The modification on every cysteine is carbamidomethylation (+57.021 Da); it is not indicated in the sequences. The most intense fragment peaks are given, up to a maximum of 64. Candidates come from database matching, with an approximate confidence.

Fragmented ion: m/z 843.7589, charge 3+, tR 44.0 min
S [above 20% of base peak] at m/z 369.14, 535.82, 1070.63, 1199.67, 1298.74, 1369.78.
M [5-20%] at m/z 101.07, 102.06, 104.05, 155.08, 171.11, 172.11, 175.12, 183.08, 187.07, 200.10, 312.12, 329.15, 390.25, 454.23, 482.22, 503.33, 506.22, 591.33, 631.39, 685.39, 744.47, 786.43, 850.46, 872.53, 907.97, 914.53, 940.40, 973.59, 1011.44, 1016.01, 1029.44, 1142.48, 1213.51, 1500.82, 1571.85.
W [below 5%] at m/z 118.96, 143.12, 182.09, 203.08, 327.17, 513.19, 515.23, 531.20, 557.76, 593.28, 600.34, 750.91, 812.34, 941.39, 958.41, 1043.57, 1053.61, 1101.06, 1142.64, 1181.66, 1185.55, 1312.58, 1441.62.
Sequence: QAEGLSEDGAAMAVEPTQIQLSKR
Chance of being right: 0.99
Precursor mass error: +0.3 ppm; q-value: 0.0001; Source protein: Dystrophin (DMD, P11532); Location: 1932-1955; Species: Homo sapiens; Order taken from the database: Q1-A2, G4-L5, S6-E7, G9-A10, S22-K23
Labelled peaks: 101.07 (a1) | 102.06 (immonium E) | 104.05 (immonium M) | 143.12 (int(GL-28)) | 171.11 (int(GL)) | 172.11 (a2) | 175.12 (y1) | 182.09 (b2-18) | 183.08 (b2-17) | 187.07 (int(EG)) | 200.10 (b2) | 203.08 (int(AM)) | 312.12 (b3-17) | 327.17 (int(PTQ)) | 329.15 (b3) | 369.14 (b4-17) | 390.25 (y3) | 482.22 (b5-17) | 503.33 (y4) | 535.82 (y9^2+) | 591.33 (y10-18^2+) | 600.34 (y10^2+) | 631.39 (y5) | 685.39 (y12^2+) | 744.47 (y6) | 750.91 (y13^2+) | 786.43 (y14^2+) | 812.34 (b8-18) | 850.46 (y16^2+) | 872.53 (y7) | 907.97 (y17^2+) | 940.40 (b10-18) | 941.39 (b10-17) | 958.41 (b10) | 973.59 (y8) | 1011.44 (b11-18) | 1016.01 (y19^2+) | 1029.44 (b11) | 1053.61 (y9-17) | 1070.63 (y9) | 1101.06 (y21^2+) | 1142.48 (b12-18) | 1181.66 (y10-18) | 1199.67 (y10) | 1213.51 (b13-18) | 1298.74 (y11) | 1312.58 (b14-18) | 1369.78 (y12) | 1441.62 (b15-18) | 1500.82 (y13) | 1571.85 (y14)

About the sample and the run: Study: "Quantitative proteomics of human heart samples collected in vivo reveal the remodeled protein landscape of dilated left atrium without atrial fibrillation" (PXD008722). Sample from Homo sapiens. Sample conditions: material: right atrium biopsy; clinical group: mitral valve regurgitation; fraction: 4. Proteins were cut into peptides with trypsin. The instrument was Q Exactive, and the fragmentation method was HCD.